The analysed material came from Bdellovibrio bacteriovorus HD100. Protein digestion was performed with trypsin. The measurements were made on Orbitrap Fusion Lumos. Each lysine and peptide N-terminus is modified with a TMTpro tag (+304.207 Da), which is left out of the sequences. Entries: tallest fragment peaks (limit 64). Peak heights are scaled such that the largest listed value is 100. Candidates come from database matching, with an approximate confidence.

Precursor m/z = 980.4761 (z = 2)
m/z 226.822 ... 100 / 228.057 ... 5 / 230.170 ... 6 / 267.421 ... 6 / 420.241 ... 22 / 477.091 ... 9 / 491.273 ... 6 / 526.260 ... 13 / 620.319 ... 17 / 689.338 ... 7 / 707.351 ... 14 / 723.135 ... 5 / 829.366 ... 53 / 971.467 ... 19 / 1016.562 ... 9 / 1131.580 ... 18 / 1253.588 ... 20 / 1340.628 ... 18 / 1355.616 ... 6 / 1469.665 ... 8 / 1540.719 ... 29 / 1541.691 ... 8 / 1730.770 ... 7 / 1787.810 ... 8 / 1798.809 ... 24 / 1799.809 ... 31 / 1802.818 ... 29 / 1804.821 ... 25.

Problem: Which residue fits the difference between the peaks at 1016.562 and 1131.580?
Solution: The peaks are 115.018 apart, matching aspartate (D) with residue mass 115.027.

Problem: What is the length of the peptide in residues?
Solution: Length: 15 residues.

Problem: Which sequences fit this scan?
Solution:
1) DAESPVLDSSETYSR: 99%

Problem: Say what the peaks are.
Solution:
420.24 b1
491.27 b2
526.26 y4
620.32 b3
689.34 b4-H2O
707.35 b4
829.37 y7
971.47 prec-H2O++
1016.56 b7
1131.58 b8
1253.59 y11
1340.63 y12
1469.67 y13
1540.72 y14

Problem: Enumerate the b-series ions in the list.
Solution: b1, b2, b3, b4, b7 and b8.

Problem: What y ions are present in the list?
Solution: y4, y7, y11, y12, y13 and y14.